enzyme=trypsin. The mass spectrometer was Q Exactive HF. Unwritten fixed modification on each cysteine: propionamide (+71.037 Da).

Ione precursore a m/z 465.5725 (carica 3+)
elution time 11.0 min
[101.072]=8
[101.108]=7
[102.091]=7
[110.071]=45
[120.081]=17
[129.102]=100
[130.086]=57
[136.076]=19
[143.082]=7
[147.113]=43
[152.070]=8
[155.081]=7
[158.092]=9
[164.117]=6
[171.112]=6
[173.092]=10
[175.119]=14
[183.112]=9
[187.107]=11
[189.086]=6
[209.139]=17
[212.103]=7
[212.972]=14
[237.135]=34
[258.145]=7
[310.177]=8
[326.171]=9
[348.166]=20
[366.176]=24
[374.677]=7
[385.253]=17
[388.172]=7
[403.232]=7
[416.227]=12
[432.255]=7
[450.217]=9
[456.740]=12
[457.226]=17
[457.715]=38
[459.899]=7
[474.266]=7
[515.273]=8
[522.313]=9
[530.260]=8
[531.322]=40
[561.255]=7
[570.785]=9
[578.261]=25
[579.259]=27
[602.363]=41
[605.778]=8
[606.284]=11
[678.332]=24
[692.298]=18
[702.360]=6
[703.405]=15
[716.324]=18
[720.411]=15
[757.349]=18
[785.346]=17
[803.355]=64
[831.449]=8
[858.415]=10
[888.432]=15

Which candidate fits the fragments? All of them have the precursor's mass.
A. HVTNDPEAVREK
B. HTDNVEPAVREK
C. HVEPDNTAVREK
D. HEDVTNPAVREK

Choice C, HVEPDNTAVREK. Matched fragment ions of the b and y series: 5 for A, 4 for B, 10 for C and 4 for D.

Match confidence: firm, 99%
Ion assignments: y1 = 147.113, y3 = 432.255, y4 = 531.322, y5 = 602.363, y6 = 703.405, y9^2 = 515.273, b2 = 237.135, b3 = 366.176, b5 = 578.261, b6 = 692.298, y1-H2O = 129.102, y1-NH3 = 130.086, y2-H2O = 258.145, y10-H2O^2 = 570.785, b3-H2O = 348.166, b7-H2O^2 = 388.172, a2 = 209.139, p-NH3^3 = 459.899, internal VEP = 326.171, imm K = 101.108, imm H = 110.071